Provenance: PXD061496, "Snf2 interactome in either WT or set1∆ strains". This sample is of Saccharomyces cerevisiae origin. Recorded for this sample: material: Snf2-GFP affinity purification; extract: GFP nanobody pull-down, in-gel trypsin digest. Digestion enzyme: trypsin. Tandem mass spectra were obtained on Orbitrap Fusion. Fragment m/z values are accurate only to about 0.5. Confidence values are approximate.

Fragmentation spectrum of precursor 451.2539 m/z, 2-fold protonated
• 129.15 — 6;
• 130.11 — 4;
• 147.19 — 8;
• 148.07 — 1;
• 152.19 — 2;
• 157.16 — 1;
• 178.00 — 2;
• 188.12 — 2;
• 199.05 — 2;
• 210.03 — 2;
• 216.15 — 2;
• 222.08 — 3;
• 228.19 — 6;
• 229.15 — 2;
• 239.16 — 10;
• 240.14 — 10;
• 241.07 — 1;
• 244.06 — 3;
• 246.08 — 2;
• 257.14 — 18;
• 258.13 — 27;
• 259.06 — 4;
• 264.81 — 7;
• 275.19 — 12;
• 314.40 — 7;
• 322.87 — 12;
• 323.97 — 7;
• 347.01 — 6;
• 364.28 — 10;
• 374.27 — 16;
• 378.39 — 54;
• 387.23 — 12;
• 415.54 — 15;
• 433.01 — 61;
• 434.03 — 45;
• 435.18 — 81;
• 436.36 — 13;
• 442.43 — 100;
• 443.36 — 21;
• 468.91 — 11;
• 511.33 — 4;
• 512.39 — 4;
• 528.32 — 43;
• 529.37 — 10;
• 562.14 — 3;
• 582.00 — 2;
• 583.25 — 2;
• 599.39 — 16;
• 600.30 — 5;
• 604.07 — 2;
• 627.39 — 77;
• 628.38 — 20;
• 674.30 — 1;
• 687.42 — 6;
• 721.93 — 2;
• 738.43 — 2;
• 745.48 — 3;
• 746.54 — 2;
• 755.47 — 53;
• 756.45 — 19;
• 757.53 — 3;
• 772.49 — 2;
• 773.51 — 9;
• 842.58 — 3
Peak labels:
147.19	y1 +K
275.19	y2 +Q
745.48	y6
244.06	b2 +RS
528.32	b4 +FH
627.39	b5 +V
755.47	b6 +Q
378.39	b6^2+
257.14	y2-H2O
258.13	y2-NH3
364.28	y6-H2O^2+
738.43	b6-NH3
216.15	a2
599.39	a5
374.27	y3 or b3-NH3
442.43	precursor-H2O^2+
529.37	b4 M+1
628.38	b5 M+1
746.54	y6 M+1
756.45	b6 M+1
ID: RSFHVQK
ID confidence: almost certain, 99%
Mods: none; Monoisotopic mass: 900.4930 Da; Matched intensity: 55%; Bonds covered: 5 of 6; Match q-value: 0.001; Precursor neutral mass: 900.493 Da; Stretches of unproven order: F3-H4